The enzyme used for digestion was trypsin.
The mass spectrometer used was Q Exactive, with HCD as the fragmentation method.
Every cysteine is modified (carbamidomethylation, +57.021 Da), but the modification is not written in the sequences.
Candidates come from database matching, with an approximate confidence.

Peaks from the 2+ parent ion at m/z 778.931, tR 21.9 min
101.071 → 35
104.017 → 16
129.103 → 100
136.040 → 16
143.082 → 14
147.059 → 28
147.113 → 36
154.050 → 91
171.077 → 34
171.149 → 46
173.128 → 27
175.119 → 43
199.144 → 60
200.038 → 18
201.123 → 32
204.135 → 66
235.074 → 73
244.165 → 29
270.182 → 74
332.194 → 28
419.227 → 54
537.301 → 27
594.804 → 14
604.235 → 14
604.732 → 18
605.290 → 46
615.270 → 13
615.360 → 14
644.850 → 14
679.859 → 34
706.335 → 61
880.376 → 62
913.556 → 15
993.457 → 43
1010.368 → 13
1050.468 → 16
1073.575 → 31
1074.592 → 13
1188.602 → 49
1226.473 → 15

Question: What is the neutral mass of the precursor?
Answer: 1555.847 Da; that is (m/z − 1.00728) times 2.

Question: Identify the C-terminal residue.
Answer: Arginine (R)

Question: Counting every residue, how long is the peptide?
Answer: 14 residues long.

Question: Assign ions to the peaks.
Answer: 175.119 = y1 +R | 615.360 = y5 | 913.556 = y8 +GIK | 1073.575 = y9 +C | 537.301 = y9^2+ | 1188.602 = y10 +D | 594.804 = y10^2+ | 679.859 = y12^2+ +AV | 199.144 = b2 +VV | 270.182 = b3 +A | 171.149 = a2

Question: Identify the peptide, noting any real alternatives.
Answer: VVAVDCGIKNNVIR (confidence 90%)

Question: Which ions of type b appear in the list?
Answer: b2 and b3.